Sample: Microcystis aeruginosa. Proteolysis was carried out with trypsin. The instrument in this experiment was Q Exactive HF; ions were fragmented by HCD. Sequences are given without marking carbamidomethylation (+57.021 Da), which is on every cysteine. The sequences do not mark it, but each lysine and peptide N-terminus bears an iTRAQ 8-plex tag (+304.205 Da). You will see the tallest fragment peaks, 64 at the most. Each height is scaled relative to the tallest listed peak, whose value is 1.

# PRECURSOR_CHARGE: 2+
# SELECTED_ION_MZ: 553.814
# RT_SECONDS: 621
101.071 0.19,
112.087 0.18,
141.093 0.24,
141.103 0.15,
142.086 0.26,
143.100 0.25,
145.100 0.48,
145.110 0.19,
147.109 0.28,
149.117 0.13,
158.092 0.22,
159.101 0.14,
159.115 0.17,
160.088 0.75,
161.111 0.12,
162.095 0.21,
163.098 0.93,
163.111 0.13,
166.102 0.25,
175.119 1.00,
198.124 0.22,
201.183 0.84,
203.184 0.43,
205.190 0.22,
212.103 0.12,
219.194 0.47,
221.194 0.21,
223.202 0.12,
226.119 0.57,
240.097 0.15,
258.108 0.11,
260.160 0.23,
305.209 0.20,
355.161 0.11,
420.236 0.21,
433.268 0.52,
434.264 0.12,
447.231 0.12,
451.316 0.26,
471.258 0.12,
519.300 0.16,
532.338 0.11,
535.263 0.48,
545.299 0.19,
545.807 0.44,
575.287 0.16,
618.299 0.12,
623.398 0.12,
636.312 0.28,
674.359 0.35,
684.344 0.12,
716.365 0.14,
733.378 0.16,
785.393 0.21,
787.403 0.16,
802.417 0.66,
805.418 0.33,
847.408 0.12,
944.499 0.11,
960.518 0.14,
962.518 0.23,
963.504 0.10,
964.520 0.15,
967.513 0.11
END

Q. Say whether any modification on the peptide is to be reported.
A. No reportable modification.

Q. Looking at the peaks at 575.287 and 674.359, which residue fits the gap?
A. Difference 99.072, in line with valine (V) (residue mass 99.068).

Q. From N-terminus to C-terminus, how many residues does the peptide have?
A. A total of 7 residues.

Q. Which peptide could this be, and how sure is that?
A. {"QVQASNR": "95%"}

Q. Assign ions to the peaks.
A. 175.119: y1; 447.231: y4; 575.287: y5; 674.359: y6; 433.268: b1; 532.338: b2; 158.092: y1-NH3; 545.299: prec-NH3++; 101.071: Imm-Q; 112.087: Imm-R-NH3

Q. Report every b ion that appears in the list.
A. b1 and b2.